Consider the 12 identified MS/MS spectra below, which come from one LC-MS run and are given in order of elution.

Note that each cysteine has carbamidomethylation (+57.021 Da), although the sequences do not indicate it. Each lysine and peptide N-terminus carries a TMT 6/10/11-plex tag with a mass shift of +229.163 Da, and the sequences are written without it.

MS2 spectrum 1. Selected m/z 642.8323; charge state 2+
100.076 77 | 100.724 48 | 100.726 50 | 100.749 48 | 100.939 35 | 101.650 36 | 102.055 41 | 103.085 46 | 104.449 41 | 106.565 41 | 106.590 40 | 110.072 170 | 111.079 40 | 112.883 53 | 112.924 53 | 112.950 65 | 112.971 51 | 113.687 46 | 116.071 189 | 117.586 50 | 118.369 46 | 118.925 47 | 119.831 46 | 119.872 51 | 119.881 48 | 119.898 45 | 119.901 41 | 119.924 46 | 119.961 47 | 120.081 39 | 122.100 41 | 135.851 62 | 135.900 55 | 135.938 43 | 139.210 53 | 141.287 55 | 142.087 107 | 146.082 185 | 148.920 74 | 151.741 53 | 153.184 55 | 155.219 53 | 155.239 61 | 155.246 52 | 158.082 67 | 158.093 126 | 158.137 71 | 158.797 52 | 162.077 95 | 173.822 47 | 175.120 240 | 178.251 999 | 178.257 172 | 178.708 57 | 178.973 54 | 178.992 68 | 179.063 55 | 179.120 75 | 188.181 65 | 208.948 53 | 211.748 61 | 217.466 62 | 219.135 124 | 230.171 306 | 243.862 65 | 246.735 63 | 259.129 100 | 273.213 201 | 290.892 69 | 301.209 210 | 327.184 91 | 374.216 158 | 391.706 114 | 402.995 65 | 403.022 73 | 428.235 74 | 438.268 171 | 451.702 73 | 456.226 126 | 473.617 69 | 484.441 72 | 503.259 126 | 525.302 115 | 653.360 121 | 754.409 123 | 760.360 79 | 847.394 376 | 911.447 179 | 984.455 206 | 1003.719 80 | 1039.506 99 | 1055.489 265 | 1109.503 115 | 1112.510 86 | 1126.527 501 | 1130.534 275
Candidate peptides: {"AHSQEEQAR": 0.99}
Modified residues: only the fixed ones | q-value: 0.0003
Fragment assignments: {"y1 +R": 175.120, "y3 +QA": 374.216, "y4 +E": 503.259, "y6 +QE": 760.360, "y7 +S": 847.394, "y8 +H": 984.455, "b1 +A": 301.209, "b2 +H": 438.268, "b3 +S": 525.302, "b4 +Q": 653.360, "b4^2": 327.184, "b5^2 +E": 391.706, "b6 +E": 911.447, "b6^2": 456.226, "b7 +Q": 1039.506, "y1-NH3": 158.093, "a1": 273.213, "imm E": 102.055, "imm H": 110.072, "whole tag": 230.171}

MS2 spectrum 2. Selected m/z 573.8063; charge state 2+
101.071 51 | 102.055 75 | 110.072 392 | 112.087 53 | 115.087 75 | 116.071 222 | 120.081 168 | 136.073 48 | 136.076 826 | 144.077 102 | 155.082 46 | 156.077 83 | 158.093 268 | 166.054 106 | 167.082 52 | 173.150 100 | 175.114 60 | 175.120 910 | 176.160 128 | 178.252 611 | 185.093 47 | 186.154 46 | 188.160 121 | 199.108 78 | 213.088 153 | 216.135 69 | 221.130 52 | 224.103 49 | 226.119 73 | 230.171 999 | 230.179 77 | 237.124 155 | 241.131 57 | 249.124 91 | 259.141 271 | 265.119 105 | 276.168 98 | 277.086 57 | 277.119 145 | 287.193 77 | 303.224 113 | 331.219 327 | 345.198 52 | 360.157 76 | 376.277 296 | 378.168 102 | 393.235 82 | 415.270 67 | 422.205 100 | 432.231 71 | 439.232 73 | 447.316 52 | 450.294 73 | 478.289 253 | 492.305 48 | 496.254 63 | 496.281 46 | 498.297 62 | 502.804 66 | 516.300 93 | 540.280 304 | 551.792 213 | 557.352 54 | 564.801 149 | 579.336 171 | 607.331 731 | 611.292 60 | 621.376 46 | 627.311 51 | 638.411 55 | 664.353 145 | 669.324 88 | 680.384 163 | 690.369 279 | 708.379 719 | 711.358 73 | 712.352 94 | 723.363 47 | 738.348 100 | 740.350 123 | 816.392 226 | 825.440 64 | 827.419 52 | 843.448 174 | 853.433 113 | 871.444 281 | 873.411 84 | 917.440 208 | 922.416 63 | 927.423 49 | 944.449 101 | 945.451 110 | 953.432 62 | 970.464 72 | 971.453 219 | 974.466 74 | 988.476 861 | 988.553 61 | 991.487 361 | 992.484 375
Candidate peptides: {"TFETYTR": 0.99}
Modified residues: only the fixed ones | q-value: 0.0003
Fragment assignments: {"y1 +R": 175.120, "y2 +T": 276.168, "y3 +Y": 439.232, "y4 +T": 540.280, "y5 +E": 669.324, "y6 +F": 816.392, "b1 +T": 331.219, "b2 +F": 478.289, "b3 +E": 607.331, "b4 +T": 708.379, "b5 +Y": 871.444, "y1-NH3": 158.093, "y2-NH3": 259.141, "y3-NH3": 422.205, "b4-H2O": 690.369, "b5-H2O": 853.433, "a1": 303.224, "a2": 450.294, "a3": 579.336, "a4": 680.384, "a5": 843.448, "prec-H2O^2": 564.801, "int(FET-H2O)": 360.157, "int(FET)": 378.168, "imm E": 102.055, "imm R-NH3": 112.087, "imm F": 120.081, "imm Y": 136.076, "whole tag": 230.171}

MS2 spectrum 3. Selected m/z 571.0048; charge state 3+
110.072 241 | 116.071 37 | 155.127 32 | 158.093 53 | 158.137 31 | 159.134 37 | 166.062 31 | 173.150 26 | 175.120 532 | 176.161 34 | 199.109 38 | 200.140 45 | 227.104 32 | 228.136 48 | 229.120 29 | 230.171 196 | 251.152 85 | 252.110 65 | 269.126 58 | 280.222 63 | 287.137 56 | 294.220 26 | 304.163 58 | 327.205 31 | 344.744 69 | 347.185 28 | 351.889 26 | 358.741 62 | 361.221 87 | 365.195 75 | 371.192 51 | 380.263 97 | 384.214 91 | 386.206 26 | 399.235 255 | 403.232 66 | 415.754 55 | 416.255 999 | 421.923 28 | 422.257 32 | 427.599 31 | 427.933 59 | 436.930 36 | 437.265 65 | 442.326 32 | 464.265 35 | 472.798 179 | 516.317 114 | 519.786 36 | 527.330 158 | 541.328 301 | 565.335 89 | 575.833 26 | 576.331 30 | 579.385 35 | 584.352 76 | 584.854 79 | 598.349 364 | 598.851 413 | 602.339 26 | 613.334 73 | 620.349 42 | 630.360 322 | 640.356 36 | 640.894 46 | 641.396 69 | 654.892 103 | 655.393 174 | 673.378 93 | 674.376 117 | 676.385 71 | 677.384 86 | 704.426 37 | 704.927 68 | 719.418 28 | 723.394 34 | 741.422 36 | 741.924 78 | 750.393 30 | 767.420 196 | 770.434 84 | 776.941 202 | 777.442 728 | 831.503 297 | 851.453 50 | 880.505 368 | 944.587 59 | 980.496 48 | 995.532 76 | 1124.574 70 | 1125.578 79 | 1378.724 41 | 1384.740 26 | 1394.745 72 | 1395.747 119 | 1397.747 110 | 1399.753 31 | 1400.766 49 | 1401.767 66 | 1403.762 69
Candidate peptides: {"KEDIHNLVER": 0.99}
Modified residues: only the fixed ones | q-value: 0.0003
Fragment assignments: {"y1 +R": 175.120, "y2 +E": 304.163, "y3 +V": 403.232, "y4 +L": 516.317, "y5 +N": 630.360, "y6 +H": 767.420, "y6^2": 384.214, "y7 +I": 880.505, "y8 +D": 995.532, "y9 +E": 1124.574, "b1^2 +K": 294.220, "b2^2 +E": 358.741, "b3 +D": 831.503, "b3^2": 416.255, "b4 +I": 944.587, "b4^2": 472.798, "b5^2 +H": 541.328, "b6^2 +N": 598.349, "b7^2 +L": 654.892, "b8^2 +V": 704.426, "y1-NH3": 158.093, "y2-NH3": 287.137, "y3-NH3": 386.206, "y5-NH3": 613.334, "y6-NH3": 750.393, "prec-NH3^3": 565.335, "int(NL-CO)": 200.140, "int(NL)": 228.136, "int(DI)": 229.120, "int(IH)": 251.152, "int(HN)": 252.110, "int(NLV)": 327.205, "int(IHN)": 365.195, "int(HNLV)": 464.265, "imm H": 110.072, "whole tag": 230.171, "b6^2 isotope": 598.851, "y9 isotope": 1125.578}

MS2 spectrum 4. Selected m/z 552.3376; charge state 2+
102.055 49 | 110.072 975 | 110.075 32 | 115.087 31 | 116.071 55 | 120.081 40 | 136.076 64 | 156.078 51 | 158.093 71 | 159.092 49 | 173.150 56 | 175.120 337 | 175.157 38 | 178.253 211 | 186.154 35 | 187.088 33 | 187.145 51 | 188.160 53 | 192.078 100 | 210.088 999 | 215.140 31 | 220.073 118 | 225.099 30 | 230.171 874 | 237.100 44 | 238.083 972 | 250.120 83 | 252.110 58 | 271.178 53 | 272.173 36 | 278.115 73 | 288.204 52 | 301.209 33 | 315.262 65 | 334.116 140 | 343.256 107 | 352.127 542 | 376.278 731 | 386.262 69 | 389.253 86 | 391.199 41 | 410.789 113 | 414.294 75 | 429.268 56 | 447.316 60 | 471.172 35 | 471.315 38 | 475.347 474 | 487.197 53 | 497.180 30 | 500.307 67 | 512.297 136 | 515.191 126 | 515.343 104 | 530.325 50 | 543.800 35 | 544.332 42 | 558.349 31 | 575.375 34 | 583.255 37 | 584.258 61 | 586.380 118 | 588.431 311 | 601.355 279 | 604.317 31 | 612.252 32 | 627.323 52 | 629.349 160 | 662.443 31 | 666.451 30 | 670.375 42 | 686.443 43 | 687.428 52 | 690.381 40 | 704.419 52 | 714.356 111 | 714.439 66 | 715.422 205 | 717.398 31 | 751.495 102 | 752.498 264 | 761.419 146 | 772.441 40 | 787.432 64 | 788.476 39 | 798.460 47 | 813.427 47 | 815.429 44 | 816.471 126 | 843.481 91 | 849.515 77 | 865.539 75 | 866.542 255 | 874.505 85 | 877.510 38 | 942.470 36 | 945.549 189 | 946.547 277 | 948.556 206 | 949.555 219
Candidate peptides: {"LATAETIR": 0.90}
Modified residues: only the fixed ones | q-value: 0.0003
Fragment assignments: {"y1 +R": 175.120, "y2 +I": 288.204, "y3 +T": 389.253, "y6 +TAE": 690.381, "y7 +A": 761.419, "b1 +L": 343.256, "b2 +A": 414.294, "b3 +T": 515.343, "b4 +A": 586.380, "b5 +E": 715.422, "b6 +T": 816.471, "y1-NH3": 158.093, "y2-NH3": 271.178, "b6-H2O": 798.460, "a1": 315.262, "a5": 687.428, "a6": 788.476, "imm E": 102.055, "whole tag": 230.171}

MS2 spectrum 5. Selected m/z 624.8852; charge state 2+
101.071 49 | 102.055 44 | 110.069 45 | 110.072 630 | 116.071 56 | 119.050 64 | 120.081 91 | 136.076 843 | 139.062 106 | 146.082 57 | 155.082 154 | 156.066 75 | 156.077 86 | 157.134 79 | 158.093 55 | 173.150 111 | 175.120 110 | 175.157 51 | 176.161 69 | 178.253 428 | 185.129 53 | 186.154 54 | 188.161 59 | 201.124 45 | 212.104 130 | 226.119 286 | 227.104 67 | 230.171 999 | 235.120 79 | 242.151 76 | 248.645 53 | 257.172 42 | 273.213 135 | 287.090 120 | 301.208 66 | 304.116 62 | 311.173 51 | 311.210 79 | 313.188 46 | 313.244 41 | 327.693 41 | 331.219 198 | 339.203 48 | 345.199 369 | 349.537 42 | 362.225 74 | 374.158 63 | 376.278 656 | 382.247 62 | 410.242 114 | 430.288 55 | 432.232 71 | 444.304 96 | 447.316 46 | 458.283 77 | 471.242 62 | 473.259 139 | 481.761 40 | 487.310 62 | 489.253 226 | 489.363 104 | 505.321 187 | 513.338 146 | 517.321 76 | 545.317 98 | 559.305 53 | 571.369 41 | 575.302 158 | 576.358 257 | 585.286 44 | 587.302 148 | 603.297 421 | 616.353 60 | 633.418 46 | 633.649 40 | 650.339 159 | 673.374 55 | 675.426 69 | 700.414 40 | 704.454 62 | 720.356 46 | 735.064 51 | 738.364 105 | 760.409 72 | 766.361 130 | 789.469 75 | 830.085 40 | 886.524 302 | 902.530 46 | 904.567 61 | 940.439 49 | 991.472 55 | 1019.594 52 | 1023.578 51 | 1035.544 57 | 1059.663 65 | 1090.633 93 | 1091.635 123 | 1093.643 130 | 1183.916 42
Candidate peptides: {"DSLAGSIK": 0.90}
Modified residues: only the fixed ones | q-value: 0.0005
Fragment assignments: {"y1 +K": 376.278, "y2 +I": 489.363, "y4 +GS": 633.418, "y5 +A": 704.454, "y7 +SL": 904.567, "b1 +D": 345.199, "b2 +S": 432.232, "b3 +L": 545.317, "b4 +A": 616.353, "b5 +G": 673.374, "b6 +S": 760.409, "a3": 517.321, "whole tag": 230.171}

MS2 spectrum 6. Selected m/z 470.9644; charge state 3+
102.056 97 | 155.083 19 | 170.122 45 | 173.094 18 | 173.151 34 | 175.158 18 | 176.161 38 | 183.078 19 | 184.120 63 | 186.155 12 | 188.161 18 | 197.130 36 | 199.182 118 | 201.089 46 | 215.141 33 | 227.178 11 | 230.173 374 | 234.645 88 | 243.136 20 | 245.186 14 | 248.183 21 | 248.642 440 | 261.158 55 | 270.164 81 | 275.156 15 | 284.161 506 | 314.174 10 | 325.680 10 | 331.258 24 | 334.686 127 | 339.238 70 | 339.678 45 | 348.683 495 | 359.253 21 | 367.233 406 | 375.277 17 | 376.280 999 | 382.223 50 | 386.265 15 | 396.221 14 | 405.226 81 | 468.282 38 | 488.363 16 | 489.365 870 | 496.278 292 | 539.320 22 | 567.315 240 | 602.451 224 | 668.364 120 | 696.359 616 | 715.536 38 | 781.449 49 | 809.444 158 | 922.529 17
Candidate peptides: {"HEAELLLK": 0.99}
Modified residues: only the fixed ones | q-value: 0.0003
Fragment assignments: {"y1 +K": 376.280, "y2 +L": 489.365, "y2^2": 245.186, "y3 +L": 602.451, "y4 +L": 715.536, "b1 +H": 367.233, "b1^2": 184.120, "b2 +E": 496.278, "b2^2": 248.642, "b3 +A": 567.315, "b3^2": 284.161, "b4 +E": 696.359, "b4^2": 348.683, "b5 +L": 809.444, "b5^2": 405.226, "b6 +L": 922.529, "y1-NH3": 359.253, "b3-H2O^2": 275.156, "b4-H2O^2": 339.678, "b5-H2O^2": 396.221, "a1": 339.238, "a2": 468.282, "a3": 539.320, "a4": 668.364, "a5": 781.449, "int(EA-CO)": 173.094, "int(EA-H2O)": 183.078, "int(LL-CO)": 199.182, "int(EA)": 201.089, "int(EL-CO)": 215.141, "int(LL)": 227.178, "int(EL)": 243.136, "int(AEL)": 314.174, "imm E": 102.056, "whole tag": 230.173}

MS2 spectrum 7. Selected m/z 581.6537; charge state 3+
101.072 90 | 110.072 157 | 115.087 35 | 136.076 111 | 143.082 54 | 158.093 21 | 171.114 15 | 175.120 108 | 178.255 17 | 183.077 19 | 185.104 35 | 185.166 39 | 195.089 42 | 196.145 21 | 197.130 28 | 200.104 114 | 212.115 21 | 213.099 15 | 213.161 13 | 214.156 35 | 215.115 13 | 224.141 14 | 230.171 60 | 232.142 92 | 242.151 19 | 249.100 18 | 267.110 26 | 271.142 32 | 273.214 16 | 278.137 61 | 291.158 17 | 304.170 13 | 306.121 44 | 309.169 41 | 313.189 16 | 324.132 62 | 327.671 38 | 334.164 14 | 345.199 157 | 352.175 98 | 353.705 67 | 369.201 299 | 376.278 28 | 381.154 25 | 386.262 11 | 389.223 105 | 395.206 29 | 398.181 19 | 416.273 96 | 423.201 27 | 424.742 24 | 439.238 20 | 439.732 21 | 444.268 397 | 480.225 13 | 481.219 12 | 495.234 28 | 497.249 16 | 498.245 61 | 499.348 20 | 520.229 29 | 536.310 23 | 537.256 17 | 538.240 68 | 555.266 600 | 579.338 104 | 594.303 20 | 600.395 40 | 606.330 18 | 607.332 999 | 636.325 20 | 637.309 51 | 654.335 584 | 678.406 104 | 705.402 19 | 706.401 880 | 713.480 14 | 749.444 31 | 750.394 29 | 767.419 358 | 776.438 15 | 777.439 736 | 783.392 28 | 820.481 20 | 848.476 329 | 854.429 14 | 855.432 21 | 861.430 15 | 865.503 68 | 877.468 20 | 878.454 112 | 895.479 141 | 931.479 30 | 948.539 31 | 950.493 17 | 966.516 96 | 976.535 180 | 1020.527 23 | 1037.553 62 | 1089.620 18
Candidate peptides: {"DVYVAAQLVGEHGR": 0.99}
Modified residues: only the fixed ones | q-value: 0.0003
Fragment assignments: {"y1 +R": 175.120, "y2 +G": 232.142, "y3 +H": 369.201, "y3^2": 185.104, "y4 +E": 498.245, "y5 +G": 555.266, "y5^2": 278.137, "y6 +V": 654.335, "y6^2": 327.671, "y7 +L": 767.419, "y8 +Q": 895.479, "y9 +A": 966.516, "y10 +A": 1037.553, "b1 +D": 345.199, "b2 +V": 444.268, "b3 +Y": 607.332, "b4 +V": 706.401, "b5 +A": 777.439, "b6 +A": 848.476, "b7 +Q": 976.535, "b8 +L": 1089.620, "y1-NH3": 158.093, "y2-NH3": 215.115, "y3-NH3": 352.175, "y4-NH3": 481.219, "y5-H2O": 537.256, "y5-NH3": 538.240, "y6-H2O": 636.325, "y6-NH3": 637.309, "y7-NH3": 750.394, "y8-H2O": 877.468, "y8-NH3": 878.454, "y8-H2O^2": 439.238, "y8-NH3^2": 439.732, "y10-NH3": 1020.527, "a2": 416.273, "a3": 579.338, "a4": 678.406, "a5": 749.444, "a6": 820.481, "a7": 948.539, "int(AA-CO)": 115.087, "int(AA)": 143.082, "int(VA)": 171.114, "int(LV-CO)": 185.166, "int(HG)": 195.089, "int(AQ)": 200.104, "int(LV)": 213.161, "int(QL-CO)": 214.156, "int(QL)": 242.151, "int(EH-H2O)": 249.100, "int(EH)": 267.110, "int(AAQ)": 271.142, "int(GEH-H2O)": 306.121, "int(AQL)": 313.189, "int(GEH)": 324.132, "int(GEHG)": 381.154, "int(VGEH)": 423.201, "imm Q": 101.072, "imm H": 110.072, "imm Y": 136.076, "whole tag": 230.171}

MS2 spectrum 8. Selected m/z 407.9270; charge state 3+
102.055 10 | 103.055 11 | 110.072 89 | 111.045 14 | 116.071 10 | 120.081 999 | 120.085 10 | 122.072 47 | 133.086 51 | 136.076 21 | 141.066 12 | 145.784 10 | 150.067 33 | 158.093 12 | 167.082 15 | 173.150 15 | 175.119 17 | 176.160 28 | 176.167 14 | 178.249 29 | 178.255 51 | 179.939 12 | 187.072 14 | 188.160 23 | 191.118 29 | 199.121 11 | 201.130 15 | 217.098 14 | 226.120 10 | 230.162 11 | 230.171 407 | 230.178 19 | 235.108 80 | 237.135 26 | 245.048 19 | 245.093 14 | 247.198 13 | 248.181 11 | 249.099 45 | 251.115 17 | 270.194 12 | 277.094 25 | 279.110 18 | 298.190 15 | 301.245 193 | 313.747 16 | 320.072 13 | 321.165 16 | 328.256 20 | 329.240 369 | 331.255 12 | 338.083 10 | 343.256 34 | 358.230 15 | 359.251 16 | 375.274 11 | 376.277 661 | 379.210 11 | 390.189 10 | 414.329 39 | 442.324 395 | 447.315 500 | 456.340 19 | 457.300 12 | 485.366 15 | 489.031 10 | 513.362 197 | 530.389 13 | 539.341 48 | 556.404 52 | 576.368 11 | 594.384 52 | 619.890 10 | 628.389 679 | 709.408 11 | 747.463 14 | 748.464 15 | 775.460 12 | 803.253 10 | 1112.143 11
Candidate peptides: {"VLADFAK": 0.99}
Modified residues: only the fixed ones | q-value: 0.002
Fragment assignments: {"y1 +K": 376.277, "y2 +A": 447.315, "y3 +F": 594.384, "y4 +D": 709.408, "b1 +V": 329.240, "b2 +L": 442.324, "b3 +A": 513.362, "b4 +D": 628.389, "b5 +F": 775.460, "y1-NH3": 359.251, "a1": 301.245, "a2": 414.329, "a3": 485.366, "a5": 747.463, "int(AD)": 187.072, "imm F": 120.081, "whole tag": 230.171}

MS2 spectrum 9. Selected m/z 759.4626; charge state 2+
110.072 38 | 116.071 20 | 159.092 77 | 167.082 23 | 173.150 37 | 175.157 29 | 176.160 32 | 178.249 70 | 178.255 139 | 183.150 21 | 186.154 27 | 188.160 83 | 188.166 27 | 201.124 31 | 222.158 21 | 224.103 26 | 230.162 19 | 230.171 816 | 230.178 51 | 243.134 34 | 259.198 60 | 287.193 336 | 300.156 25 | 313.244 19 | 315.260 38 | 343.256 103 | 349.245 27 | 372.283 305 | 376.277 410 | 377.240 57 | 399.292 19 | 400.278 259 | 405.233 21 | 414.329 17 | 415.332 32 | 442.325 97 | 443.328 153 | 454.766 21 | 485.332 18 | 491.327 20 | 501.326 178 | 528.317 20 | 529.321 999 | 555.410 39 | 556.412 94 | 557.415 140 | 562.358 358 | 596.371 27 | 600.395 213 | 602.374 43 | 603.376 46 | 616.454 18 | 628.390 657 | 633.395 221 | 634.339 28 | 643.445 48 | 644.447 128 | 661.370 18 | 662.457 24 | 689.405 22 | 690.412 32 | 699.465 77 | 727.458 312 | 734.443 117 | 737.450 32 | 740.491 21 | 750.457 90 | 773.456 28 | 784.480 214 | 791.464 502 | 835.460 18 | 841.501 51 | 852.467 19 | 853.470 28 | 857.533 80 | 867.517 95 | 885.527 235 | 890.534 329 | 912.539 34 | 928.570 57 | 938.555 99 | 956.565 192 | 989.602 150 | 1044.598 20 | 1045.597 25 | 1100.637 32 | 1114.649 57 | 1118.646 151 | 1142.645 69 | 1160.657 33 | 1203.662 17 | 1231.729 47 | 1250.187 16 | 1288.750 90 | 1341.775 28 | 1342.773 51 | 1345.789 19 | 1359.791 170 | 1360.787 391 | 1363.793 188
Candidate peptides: {"GIEVVGTAWK": 0.99}
Modified residues: only the fixed ones | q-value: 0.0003
Fragment assignments: {"y1 +K": 376.277, "y2 +W": 562.358, "y3 +A": 633.395, "y4 +T": 734.443, "y5 +G": 791.464, "y6 +V": 890.534, "y7 +V": 989.602, "y8 +E": 1118.646, "y9 +I": 1231.729, "b1 +G": 287.193, "b2 +I": 400.278, "b3 +E": 529.321, "b4 +V": 628.390, "b5 +V": 727.458, "b6 +G": 784.480, "b7 +T": 885.527, "b8 +A": 956.565, "b9 +W": 1142.645, "y5-H2O": 773.456, "y8-H2O": 1100.637, "b7-H2O": 867.517, "b8-H2O": 938.555, "a1": 259.198, "a2": 372.283, "a3": 501.326, "a4": 600.395, "a5": 699.465, "a7": 857.533, "a8": 928.570, "a9": 1114.649, "prec-H2O^2": 750.457, "int(IE)": 243.134, "imm W": 159.092, "whole tag": 230.171}

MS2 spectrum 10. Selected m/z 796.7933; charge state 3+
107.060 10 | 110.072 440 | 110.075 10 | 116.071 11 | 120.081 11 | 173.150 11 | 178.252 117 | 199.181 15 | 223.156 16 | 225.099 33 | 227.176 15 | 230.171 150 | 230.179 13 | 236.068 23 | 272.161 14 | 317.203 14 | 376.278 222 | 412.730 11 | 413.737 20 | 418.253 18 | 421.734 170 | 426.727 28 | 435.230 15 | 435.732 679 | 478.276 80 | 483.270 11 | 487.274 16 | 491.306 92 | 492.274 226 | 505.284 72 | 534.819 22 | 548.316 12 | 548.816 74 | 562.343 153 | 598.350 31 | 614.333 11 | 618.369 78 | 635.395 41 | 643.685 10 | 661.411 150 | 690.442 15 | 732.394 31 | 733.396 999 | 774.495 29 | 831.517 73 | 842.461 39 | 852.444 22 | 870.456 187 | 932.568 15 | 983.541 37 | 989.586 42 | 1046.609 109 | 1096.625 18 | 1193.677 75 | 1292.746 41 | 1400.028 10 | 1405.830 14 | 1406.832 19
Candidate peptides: {"STSLDHIIVFGGTGIVADK": 0.99}
Modified residues: only the fixed ones | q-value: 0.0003
Fragment assignments: {"y1 +K": 376.278, "y2 +D": 491.306, "y3 +A": 562.343, "y4 +V": 661.411, "y5 +I": 774.495, "y6 +G": 831.517, "y7 +T": 932.568, "y8 +G": 989.586, "y9 +G": 1046.609, "y10 +F": 1193.677, "y11 +V": 1292.746, "y12 +I": 1405.830, "b1 +S": 317.203, "b2 +T": 418.253, "b3 +S": 505.284, "b4 +L": 618.369, "b5 +D": 733.396, "b6 +H": 870.456, "b6^2": 435.732, "b7 +I": 983.541, "b7^2": 492.274, "b8 +I": 1096.625, "b8^2": 548.816, "b9^2 +V": 598.350, "b3-H2O": 487.274, "b6-H2O": 852.444, "b6-H2O^2": 426.727, "b7-H2O^2": 483.270, "a6": 842.461, "int(II-CO)": 199.181, "int(II)": 227.176, "int(TGI)": 272.161, "imm H": 110.072, "imm F": 120.081, "whole tag": 230.171, "y12 isotope": 1406.832}

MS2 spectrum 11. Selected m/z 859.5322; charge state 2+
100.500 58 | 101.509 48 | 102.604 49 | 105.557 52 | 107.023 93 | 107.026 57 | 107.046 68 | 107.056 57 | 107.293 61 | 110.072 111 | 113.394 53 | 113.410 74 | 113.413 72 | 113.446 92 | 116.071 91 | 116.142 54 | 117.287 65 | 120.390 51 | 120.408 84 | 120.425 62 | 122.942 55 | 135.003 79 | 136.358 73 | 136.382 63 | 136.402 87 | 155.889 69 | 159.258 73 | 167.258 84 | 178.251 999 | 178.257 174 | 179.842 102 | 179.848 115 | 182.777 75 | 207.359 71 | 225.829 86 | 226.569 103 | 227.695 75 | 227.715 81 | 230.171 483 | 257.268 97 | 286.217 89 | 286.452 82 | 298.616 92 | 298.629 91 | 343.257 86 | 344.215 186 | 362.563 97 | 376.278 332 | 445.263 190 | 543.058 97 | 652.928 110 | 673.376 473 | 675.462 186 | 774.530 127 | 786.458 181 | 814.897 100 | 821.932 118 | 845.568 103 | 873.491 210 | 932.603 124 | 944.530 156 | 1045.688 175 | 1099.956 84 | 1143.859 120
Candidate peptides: {"NTLDLSAVSLVK": 0.99}
Modified residues: only the fixed ones | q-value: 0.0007
Fragment assignments: {"y1 +K": 376.278, "y4 +SLV": 675.462, "y5 +V": 774.530, "y6 +A": 845.568, "y7 +S": 932.603, "y8 +L": 1045.688, "b1 +N": 344.215, "b2 +T": 445.263, "b4 +LD": 673.376, "b5 +L": 786.458, "b6 +S": 873.491, "b7 +A": 944.530, "whole tag": 230.171}

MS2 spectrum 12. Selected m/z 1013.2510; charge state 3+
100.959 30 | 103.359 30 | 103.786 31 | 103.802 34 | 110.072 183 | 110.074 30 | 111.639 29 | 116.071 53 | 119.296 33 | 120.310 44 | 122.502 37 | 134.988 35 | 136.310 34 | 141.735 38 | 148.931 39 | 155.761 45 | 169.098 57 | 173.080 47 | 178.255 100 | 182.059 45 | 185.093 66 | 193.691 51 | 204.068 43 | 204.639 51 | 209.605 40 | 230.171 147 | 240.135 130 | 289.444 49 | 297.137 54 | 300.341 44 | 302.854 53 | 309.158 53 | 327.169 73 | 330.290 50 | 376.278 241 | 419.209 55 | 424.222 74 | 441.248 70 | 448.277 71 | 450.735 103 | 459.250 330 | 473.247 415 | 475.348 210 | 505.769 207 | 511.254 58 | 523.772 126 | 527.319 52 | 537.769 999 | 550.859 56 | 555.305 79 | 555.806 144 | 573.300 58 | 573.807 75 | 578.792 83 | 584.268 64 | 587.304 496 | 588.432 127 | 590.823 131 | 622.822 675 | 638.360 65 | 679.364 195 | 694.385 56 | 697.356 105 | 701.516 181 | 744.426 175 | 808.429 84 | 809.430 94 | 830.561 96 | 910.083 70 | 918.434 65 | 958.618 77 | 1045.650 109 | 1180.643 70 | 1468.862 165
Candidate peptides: {"AFVM(ox)NHEVAILVPSPAASQELIVK": 0.99}
Modified residues: oxidation on M4 | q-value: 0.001
Fragment assignments: {"y1 +K": 376.278, "y2 +V": 475.348, "y3 +I": 588.432, "y4 +L": 701.516, "y5 +E": 830.561, "y6 +Q": 958.618, "y7 +S": 1045.650, "y12": 1468.862, "b2 +AF": 448.277, "b4 +VM(ox)": 694.385, "b5 +N": 808.429, "b6^2 +H": 473.247, "b7^2 +E": 537.769, "b8^2 +V": 587.304, "b9^2 +A": 622.822, "b10^2 +I": 679.364, "b5-CH4SO": 744.426, "b8-NH3^2": 578.792, "b9-CH4SO": 1180.643, "int(PA)": 169.098, "int(PS)": 185.093, "int(PAA)": 240.135, "int(SPAA)": 327.169, "int(PSPAA)": 424.222, "int(PSPAAS)": 511.254, "int(PAASQE)": 584.268, "imm H": 110.072, "whole tag": 230.171}

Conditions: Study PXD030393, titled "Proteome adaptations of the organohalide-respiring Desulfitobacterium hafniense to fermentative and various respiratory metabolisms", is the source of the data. Origin (species): Desulfitobacterium hafniense DCB-2. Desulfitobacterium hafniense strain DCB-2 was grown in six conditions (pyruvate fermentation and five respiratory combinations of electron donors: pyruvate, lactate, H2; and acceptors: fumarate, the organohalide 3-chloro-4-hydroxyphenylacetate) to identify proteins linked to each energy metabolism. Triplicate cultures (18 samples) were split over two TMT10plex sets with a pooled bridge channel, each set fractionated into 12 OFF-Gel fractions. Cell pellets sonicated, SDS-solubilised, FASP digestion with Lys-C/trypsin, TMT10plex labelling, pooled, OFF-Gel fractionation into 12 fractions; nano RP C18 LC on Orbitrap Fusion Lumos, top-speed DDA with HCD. Experimental condition: strain: DCB-2; material: cells; extract: OFF-Gel peptide fraction; fraction: 05. Cleaved with trypsin. Instrument and fragmentation method: Orbitrap Fusion Lumos, HCD.